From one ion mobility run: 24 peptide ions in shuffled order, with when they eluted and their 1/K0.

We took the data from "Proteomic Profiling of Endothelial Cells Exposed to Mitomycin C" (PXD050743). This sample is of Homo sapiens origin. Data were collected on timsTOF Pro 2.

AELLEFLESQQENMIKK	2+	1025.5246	53.2	1.217
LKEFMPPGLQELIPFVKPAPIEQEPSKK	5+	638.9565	58.2	0.914
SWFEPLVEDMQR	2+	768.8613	53.6	1.000
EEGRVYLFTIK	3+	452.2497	35.3	0.755
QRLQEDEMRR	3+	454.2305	7.1	0.745
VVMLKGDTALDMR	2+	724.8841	28.0	1.010
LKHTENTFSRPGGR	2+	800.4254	7.0	1.011
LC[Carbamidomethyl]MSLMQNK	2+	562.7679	26.3	0.876
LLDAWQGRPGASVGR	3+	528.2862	25.2	0.734
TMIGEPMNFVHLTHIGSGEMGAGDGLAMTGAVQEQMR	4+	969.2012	54.5	1.148
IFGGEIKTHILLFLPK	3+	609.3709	53.7	0.849
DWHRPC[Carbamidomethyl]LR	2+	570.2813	12.6	0.871
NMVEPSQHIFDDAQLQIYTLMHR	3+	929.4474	57.1	1.095
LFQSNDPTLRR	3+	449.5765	15.9	0.742
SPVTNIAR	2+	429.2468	11.9	0.774
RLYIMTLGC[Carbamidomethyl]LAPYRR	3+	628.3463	43.7	0.906
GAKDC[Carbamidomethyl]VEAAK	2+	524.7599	6.1	0.846
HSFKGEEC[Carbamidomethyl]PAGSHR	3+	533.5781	6.0	0.810
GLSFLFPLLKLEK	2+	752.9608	61.4	1.087
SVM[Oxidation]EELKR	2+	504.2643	8.3	0.812
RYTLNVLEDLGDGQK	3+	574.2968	41.4	0.839
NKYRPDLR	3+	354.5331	7.6	0.700
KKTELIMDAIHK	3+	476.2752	16.3	0.766
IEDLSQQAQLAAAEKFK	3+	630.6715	31.5	0.895